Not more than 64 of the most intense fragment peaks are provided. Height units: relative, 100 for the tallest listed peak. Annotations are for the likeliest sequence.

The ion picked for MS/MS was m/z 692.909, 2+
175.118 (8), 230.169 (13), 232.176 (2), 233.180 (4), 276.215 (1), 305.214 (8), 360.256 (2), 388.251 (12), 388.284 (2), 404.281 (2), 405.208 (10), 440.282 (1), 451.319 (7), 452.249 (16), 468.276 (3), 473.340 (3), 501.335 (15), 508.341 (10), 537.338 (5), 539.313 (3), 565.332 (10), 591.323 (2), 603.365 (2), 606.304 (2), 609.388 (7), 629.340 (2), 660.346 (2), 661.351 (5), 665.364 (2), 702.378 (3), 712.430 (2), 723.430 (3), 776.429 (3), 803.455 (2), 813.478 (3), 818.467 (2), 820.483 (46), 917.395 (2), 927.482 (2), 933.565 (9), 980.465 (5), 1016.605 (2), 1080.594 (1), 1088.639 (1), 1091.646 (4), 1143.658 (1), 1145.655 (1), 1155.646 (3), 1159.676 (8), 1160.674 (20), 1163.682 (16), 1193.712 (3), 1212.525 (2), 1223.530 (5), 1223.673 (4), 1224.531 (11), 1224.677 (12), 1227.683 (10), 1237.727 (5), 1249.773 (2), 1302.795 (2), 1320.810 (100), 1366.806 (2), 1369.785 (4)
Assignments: 451.319 is y1, 508.341 is y2, 609.388 is y3, 723.430 is y4, 820.483 is y5, 933.565 is y6, 452.249 is b1, 565.332 is b2, 776.429 is b4, 803.455 is y5-NH3, 501.335 is b2-CH4SO, 712.430 is b4-CH4SO, 813.478 is b5-CH4SO, 537.338 is a2, 305.214 is intact tag
Peptide: [TMTpro]-M[Oxidation]LPNTGK[TMTpro]
Match confidence: 99%
Other contenders: none found
Molecular formula: C48[13C]14H107N11[15N]4O17S
Theoretical neutral mass: 1383.8041 Da
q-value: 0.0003
Observed mass: 1383.803 Da
Stretches of unproven order: none

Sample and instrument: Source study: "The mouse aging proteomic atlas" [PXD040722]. The sample was taken from Mus musculus. Proteolysis: trypsin. Acquisition was done on Orbitrap Fusion Lumos.